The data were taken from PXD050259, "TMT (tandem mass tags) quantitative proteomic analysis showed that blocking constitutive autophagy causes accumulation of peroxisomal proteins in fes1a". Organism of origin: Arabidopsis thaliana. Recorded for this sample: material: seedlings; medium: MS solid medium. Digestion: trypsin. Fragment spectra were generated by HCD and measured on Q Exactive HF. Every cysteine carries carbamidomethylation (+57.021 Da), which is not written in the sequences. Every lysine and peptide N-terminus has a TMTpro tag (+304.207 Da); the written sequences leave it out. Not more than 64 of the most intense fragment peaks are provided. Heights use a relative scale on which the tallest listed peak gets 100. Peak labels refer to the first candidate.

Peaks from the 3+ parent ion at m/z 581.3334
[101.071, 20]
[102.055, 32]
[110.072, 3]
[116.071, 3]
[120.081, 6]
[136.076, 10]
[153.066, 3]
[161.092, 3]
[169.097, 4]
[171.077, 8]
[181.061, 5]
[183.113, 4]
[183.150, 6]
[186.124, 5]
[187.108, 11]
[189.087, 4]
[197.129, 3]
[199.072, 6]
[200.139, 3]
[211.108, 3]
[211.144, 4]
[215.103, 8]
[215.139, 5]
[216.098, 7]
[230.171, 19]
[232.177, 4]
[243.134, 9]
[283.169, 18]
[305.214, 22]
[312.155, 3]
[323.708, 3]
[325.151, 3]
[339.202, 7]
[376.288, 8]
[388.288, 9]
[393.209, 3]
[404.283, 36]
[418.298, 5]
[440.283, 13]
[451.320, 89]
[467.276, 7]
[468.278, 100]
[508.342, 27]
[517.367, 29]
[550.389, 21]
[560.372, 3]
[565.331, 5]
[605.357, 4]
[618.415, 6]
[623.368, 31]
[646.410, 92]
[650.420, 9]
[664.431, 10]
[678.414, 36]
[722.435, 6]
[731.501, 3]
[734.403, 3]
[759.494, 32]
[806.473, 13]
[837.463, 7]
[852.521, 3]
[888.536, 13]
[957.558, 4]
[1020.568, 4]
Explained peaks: immonium Q at 101.071 | immonium Y at 136.076 | int. PL-CO at 183.150 | int. VD-CO at 187.108 | int. PL at 211.144 | int. VD at 215.103 | whole tag at 305.214 | int. PLQ at 339.202 | a1 at 440.283 | y1 at 451.320 | b1 at 468.278 | y2 at 508.342 | b2 at 565.331 | y3-H2O at 605.357 | y3 at 623.368 | a3 at 650.420 | b3 at 678.414 | y4 at 722.435 | b4 at 806.473 | y5 at 837.463 | b6 at 1020.568
Sequence: YPLQVDVDGK (probable, 90%)
Formula: C67[13C]14H130N14[15N]4O23 | Error: -7.1 ppm | Matched intensity: 49% | Cleavages seen: 9 of 9 | Precursor neutral mass: 1740.978 Da
Probable co-eluting peptide: VLELESTNVK, charge 3, m/z 580.69; its peaks: b2 at 517.367 | y2 at 550.389 | b3 at 646.410 | y3 at 664.431 | b4 at 759.494 | b5 at 888.536